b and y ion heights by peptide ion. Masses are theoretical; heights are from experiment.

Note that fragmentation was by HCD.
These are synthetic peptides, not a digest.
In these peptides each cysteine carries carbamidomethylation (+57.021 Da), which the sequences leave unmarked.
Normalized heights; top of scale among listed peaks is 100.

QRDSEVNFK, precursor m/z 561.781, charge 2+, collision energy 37
BEGIN PEAKS
147.1128 100 = y1
294.1812 36 = y2
408.2242 18 = y3
616.2686 70 = b5
715.3369 47 = b6
829.3799 59 = b7
976.4483 20 = b8
END PEAKS

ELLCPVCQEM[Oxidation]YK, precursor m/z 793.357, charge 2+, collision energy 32
BEGIN PEAKS
147.1128 4 = y1
243.1339 82 = b2
310.1761 6 = y2
356.2180 21 = b3
437.6753 2 = y6^2+
457.2115 11 = y3
487.2095 2 = y7^2+
516.2487 5 = b4
535.7359 24 = y8^2+
586.2542 11 = y4
615.7512 18 = y9^2+
712.3698 1 = b6
714.3127 8 = y5
874.3433 34 = y6
973.4117 11 = y7
1070.4645 100 = y8
1230.4952 21 = y9
1343.5792 5 = y10
END PEAKS

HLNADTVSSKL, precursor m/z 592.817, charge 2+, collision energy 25
BEGIN PEAKS
132.1019 10 = y1
251.1503 77 = b2
260.1969 23 = y2
347.2289 11 = y3
365.1932 7 = b3
376.1903 5 = b7^2+
434.2609 19 = y4
436.2303 5 = b4
551.2573 14 = b5
634.3770 16 = y6
652.3049 7 = b6
749.4039 6 = y7
751.3734 36 = b7
838.4053 33 = b8
925.4374 44 = b9
934.4840 100 = y9
1047.5681 35 = y10
END PEAKS

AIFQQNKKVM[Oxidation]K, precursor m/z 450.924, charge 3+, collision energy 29
BEGIN PEAKS
147.1128 2 = y1
185.1284 10 = b2
261.1594 1 = y4^2+
294.1482 3 = y2
332.1969 1 = b3
393.2166 2 = y3
446.2577 3 = y7^2+
510.2870 8 = y8^2+
521.3116 2 = y4
583.8212 100 = y9^2+
640.3632 7 = y10^2+
649.4066 1 = y5
763.4495 2 = y6
891.5081 4 = y7
958.5469 1 = b8
END PEAKS

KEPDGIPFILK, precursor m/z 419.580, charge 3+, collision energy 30
BEGIN PEAKS
147.1128 14 = y1
258.1448 12 = b2
260.1969 22 = y2
309.2047 62 = y5^2+
355.1976 15 = b3
373.2809 18 = y3
470.2245 3 = b4
520.3494 25 = y4
527.2460 100 = b5
617.4021 92 = y5
640.3301 13 = b6
END PEAKS

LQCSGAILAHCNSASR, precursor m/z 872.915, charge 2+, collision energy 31
BEGIN PEAKS
242.1499 47 = b2
333.1881 8 = y3
617.2712 11 = b6
694.2937 35 = y6
752.3432 63 = y14^2+
816.3725 10 = y15^2+
831.3526 66 = y7
902.3897 93 = y8
1015.4738 100 = y9
1128.5579 34 = y10
1256.6165 31 = y12
1503.6791 31 = y14
END PEAKS

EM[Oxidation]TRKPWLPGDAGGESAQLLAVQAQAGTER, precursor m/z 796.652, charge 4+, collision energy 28
BEGIN PEAKS
175.1190 19 = y1
462.2307 27 = y4
480.2489 7 = y9^2+
529.7762 6 = b8^2+
533.2678 27 = y5
547.9279 5 = b15^3+
643.3038 19 = b18^3+
661.3264 36 = y6
662.3290 14 = b5
664.3268 9 = b11^2+
680.9984 9 = b19^3+
732.3635 75 = y7
742.3721 6 = b21^3+
756.8668 6 = b14^2+
759.3818 35 = b6
775.3950 5 = b22^3+
821.3881 25 = b15^2+
860.4221 69 = y8
864.9041 28 = b16^2+
900.4227 25 = b17^2+
959.4905 45 = y9
964.4520 100 = b18^2+
1020.9940 43 = b19^2+
1030.5276 53 = y10
1058.5452 11 = b8
1077.5360 13 = b20^2+
1113.0546 8 = b21^2+
1143.6117 15 = y11
END PEAKS

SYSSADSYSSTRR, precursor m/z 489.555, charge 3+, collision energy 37
BEGIN PEAKS
175.1190 30 = y1
251.1026 15 = b2
303.6695 2 = y5^2+
338.1347 2 = b3
385.2012 4 = y6^2+
428.7172 67 = y7^2+
486.2307 10 = y8^2+
521.7493 13 = y9^2+
565.2653 25 = y10^2+
606.3318 4 = y5
608.7812 100 = y11^2+
769.3951 4 = y6
856.4272 3 = y7
END PEAKS

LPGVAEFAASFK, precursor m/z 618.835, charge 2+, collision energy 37
BEGIN PEAKS
147.1128 42 = y1
211.1441 63 = b2
268.1656 100 = b3
294.1812 21 = y2
367.2340 12 = b4
381.2133 35 = y3
438.2711 6 = b5
452.2504 34 = y4
523.2875 32 = y5
670.3559 26 = y6
799.3985 22 = y7
870.4356 48 = y8
969.5040 7 = y9
1026.5255 62 = y10
END PEAKS